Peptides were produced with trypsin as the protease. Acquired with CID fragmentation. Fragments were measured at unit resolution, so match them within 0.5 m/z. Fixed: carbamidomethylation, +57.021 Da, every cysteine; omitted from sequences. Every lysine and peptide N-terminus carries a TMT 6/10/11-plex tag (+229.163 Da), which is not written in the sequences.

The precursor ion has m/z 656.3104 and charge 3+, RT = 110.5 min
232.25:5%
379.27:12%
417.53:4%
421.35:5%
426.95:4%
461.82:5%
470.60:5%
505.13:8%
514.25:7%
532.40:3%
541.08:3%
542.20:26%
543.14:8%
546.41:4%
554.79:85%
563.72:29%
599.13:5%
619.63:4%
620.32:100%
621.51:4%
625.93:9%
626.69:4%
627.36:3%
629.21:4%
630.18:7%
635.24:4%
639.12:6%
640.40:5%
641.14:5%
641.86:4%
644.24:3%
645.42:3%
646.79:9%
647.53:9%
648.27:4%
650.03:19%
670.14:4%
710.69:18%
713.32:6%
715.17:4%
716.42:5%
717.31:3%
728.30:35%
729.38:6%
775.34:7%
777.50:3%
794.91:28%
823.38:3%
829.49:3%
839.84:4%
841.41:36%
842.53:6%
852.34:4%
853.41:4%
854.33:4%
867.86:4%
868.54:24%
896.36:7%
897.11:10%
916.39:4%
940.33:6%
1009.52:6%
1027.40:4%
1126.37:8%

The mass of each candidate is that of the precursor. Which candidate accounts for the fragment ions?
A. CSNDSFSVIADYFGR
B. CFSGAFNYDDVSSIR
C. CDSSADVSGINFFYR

Option: A; peptide: CSNDSFSVIADYFGR. The matched b and y ions number 11 for A, 2 for B and 2 for C.

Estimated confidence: 99%
Explained peaks: y3 (379.27) | y7 2+ (421.35) | y4 (542.20) | y4 13C (543.14) | b8-H2O 2+ (554.79) | b8 2+ (563.72) | b9 2+ (620.32) | b10-H2O 2+ (646.79) | b11 2+ (713.32) | y6 (728.30) | y6 13C (729.38) | b5-H2O (775.34) | b12 2+ (794.91) | y7 (841.41) | y7 13C (842.53) | b13 2+ (868.54) | b14 2+ (897.11) | b8 (1126.37)